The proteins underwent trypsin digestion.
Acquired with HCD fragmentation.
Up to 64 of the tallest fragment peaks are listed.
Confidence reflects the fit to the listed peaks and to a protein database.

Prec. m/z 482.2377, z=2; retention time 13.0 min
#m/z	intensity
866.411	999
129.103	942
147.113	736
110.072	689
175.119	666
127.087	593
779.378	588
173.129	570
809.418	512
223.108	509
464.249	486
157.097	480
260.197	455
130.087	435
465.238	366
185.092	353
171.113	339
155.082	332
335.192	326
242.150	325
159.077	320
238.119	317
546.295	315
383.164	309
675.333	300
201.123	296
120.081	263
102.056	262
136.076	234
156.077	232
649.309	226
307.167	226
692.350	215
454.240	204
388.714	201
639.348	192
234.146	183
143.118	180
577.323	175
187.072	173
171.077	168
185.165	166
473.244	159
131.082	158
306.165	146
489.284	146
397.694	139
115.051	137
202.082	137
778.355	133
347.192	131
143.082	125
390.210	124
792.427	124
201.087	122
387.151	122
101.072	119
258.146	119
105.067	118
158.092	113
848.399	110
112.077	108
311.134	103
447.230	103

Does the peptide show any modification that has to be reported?
Nope.

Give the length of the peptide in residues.
9 residues.

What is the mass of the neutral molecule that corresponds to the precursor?
Result 962.461 Da; calc: (m/z − 1.00728) × 2.

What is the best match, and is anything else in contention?
PSSDLETSK
Confidence: 0.99

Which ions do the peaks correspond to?
866.411 (y8) | 129.103 (y1-H2O) | 147.113 (y1) | 779.378 (y7) | 157.097 (a2) | 130.087 (y1-NH3) | 185.092 (b2) | 335.192 (y3) | 102.056 (imm E) | 692.350 (y6) | 234.146 (y2) | 577.323 (y5) | 387.151 (b4) | 848.399 (y8-H2O)

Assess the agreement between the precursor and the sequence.
The calculated value is m/z 482.2351, and the resulting error is +5.4 ppm.

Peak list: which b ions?
b2 and b4.

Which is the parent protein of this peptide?
Protein FAM114A2 (FAM114A2, Q9NRY5), residues 57 to 65.